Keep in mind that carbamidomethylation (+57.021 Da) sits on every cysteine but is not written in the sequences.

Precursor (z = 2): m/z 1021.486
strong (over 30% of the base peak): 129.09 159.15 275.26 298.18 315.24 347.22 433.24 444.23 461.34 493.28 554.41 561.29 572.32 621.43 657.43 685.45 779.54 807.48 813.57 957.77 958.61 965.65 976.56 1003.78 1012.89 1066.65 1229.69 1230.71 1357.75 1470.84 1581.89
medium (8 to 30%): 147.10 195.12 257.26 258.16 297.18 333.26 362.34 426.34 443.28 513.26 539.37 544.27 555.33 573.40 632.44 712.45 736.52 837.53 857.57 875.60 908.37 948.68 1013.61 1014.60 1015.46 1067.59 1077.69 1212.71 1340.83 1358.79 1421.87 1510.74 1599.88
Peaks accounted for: [(147.10, "y1"), (275.26, "y2"), (461.34, "y3"), (621.43, "y4"), (736.52, "y5"), (807.48, "y6"), (965.65, "y8"), (1066.65, "y9"), (1229.69, "y10"), (1357.75, "y11"), (1470.84, "y12"), (1599.88, "y13"), (957.77, "y16^2"), (315.24, "b3"), (443.28, "b4"), (572.32, "b5"), (685.45, "b6"), (813.57, "b7"), (976.56, "b8"), (1077.69, "b9"), (539.37, "b9^2"), (1421.87, "b13"), (1581.89, "b14"), (257.26, "y2-H2O"), (1212.71, "y10-NH3"), (297.18, "b3-H2O"), (298.18, "b3-NH3"), (426.34, "b4-NH3"), (554.41, "b5-H2O"), (657.43, "a6"), (1012.89, "precursor-H2O^2"), (159.15, "imm W"), (573.40, "b5+i"), (1067.59, "y9+i"), (1230.71, "y10+i"), (1358.79, "y11+i")]
Shortlist:
#1 KGEQEIQYTGTADCWKK (prob. 0.99)
PTMs: only the fixed ones
Formula: C88H136N24O30S
Matched intensity: 65%
Bonds covered: 14 of 16
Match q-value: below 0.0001
Source protein: ADP/ATP translocase (TGME49_249900, A0A125YLS6)
Protein positions: 263-279
Protein's organism: Toxoplasma gondii
Residues the ladder does not order: G2-E3, G10-T11

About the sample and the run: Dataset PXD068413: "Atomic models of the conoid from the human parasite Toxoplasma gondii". Taxon: Toxoplasma gondii. Cleavage enzyme: trypsin. The data come from Orbitrap Eclipse. Expect fragment mass errors of up to 0.5 m/z.